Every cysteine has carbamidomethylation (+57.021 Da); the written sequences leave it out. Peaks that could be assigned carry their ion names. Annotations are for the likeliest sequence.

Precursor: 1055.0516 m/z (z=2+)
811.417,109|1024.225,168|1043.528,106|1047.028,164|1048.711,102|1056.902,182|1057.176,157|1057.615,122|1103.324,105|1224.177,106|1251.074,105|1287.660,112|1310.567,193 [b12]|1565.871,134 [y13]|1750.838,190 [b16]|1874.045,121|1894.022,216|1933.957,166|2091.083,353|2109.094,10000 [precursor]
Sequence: SEGAQAHTWNVEVLIDVLK
P(correct): 60%
Precursor neutral mass: 2108.089 Da

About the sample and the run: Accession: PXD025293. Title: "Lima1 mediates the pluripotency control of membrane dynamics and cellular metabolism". The sample was obtained from Mus musculus. Recorded for this sample: treatment: proximity-dependent biotinylation of Lima1 interactors; extract: anti-biotin antibody enrichment of biotinylated peptides. Proteins were subjected to digestion with trypsin. Measurements were performed with timsTOF Pro as the instrument. Charge deconvolution was applied to those fragments whose charge was readable.